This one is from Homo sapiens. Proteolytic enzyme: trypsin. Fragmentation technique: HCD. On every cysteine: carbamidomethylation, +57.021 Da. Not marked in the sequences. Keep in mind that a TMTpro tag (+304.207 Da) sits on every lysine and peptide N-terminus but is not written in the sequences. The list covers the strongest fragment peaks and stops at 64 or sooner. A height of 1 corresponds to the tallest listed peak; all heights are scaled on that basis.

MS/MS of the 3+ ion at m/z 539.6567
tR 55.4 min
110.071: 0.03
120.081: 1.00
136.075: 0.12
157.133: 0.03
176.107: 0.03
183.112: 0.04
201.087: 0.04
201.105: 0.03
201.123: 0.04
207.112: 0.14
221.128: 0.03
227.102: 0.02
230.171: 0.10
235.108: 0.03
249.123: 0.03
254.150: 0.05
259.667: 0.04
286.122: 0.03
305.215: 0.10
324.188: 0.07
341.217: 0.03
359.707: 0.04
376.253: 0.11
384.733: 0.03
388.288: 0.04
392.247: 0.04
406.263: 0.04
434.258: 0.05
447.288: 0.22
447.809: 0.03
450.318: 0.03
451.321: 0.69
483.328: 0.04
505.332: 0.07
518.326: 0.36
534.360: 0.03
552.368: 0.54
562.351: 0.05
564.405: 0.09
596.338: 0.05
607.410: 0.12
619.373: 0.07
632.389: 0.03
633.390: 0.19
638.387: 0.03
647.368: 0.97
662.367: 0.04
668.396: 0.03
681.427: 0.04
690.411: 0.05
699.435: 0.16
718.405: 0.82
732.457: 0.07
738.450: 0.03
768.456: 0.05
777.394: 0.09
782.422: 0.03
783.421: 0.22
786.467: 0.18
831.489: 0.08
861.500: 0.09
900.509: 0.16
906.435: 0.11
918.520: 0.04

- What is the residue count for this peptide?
  It contains 10 residues.

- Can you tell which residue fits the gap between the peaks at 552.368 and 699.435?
  The separation is 147.067, consistent with phenylalanine (F) at residue mass 147.068.

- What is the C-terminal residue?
  K, that is, lysine.

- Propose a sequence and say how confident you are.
  AAAEALSFTK 0.99

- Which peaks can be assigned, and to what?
  - imm(F), 120.081
- internal-LS-H2O, 183.112
- internal-AE, 201.087
- internal-LS, 201.123
- internal-SF-CO, 207.112
- internal-FT-CO, 221.128
- internal-SF, 235.108
- internal-FT, 249.123
- tag ion, 305.215
- y3-H2O++, 341.217
- b1+, 376.253
- y4-H2O++, 384.733
- b2+, 447.288
- y1+, 451.321
- b3+, 518.326
- y2-H2O+, 534.360
- y2+, 552.368
- a4+, 619.373
- b4+, 647.368
- y3-H2O+, 681.427
- a5+, 690.411
- y3+, 699.435
- b5+, 718.405
- y4-H2O+, 768.456
- y4+, 786.467
- b6+, 831.489
- b7-H2O+, 900.509
- b7+, 918.520
Probably co-isolated: SIYDPMGVK (3+), giving b2+ 505.332, y3+ 607.410, b3+ 668.396, y4+ 738.450, b4+ 783.421